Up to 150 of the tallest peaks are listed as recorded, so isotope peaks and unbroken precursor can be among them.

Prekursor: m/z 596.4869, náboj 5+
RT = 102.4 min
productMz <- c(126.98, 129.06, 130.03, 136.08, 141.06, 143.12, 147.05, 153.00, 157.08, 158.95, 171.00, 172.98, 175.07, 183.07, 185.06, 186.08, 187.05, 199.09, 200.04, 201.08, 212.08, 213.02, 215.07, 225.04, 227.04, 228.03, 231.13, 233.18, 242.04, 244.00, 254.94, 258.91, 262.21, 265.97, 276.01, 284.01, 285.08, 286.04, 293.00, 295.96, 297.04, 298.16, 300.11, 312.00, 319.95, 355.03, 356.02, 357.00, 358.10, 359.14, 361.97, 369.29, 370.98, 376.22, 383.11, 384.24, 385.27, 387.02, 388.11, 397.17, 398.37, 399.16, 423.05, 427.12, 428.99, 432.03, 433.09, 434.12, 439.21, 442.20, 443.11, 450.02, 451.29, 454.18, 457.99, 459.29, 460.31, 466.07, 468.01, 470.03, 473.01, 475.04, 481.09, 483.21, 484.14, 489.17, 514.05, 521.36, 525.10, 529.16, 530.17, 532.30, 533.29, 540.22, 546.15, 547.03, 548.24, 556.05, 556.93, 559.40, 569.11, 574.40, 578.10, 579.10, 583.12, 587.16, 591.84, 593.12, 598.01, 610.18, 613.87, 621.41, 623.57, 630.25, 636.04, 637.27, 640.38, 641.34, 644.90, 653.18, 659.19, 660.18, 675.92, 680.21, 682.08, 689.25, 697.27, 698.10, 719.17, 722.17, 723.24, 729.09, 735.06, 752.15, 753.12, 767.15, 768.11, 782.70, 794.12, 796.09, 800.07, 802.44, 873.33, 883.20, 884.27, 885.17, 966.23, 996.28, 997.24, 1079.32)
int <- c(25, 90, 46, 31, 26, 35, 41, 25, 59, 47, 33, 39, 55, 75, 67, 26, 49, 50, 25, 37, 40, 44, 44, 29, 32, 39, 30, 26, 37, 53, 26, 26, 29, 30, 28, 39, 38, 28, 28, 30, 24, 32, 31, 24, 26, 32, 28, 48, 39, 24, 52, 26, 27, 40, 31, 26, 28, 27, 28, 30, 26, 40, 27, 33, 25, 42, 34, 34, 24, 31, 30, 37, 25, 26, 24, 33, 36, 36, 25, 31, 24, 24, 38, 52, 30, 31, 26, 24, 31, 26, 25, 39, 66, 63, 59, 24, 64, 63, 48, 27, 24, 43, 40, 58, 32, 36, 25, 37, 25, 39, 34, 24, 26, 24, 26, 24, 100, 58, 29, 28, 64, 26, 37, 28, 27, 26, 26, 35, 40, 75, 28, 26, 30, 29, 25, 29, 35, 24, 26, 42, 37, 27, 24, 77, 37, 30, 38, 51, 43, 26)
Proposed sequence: IAQNDHDLGDM[+15.9949]STVADPSVISHLFSHR (0.99)
Molecular formula: C126H196N38O44S
Theoretical neutral mass: 2977.3988 Da
Precursor mass error: -0.2 ppm
Explained intensity: 13%
Protein's organism: Homo sapiens
Measured neutral mass: 2977.398 Da
Stretches of unproven order: I1-A2, Q3-N4, D5-D7, G9-D10, M11-T13, V14-V19
Explained peaks:
y1 175.07
b2 185.06
y2 312.00
y3 399.16
b4 427.12
b8 2+ 454.18
y4 546.15
y4 13C 547.03
y5 659.19
y5 13C 660.18
y14 2+ 782.70
b7 794.12
y6 796.09
y7 883.20
y7 13C 884.27
y8 996.28
b10 1079.32

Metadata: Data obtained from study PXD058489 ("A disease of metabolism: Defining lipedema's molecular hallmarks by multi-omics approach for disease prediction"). The sample was obtained from Homo sapiens. Sample details: run type: fraction series; material: subcutaneous adipose tissue; fraction: gel slice 1. The protease used was trypsin. The measurements were made on Orbitrap Fusion Lumos. Low-resolution MS/MS; allow 0.5 m/z on fragment masses.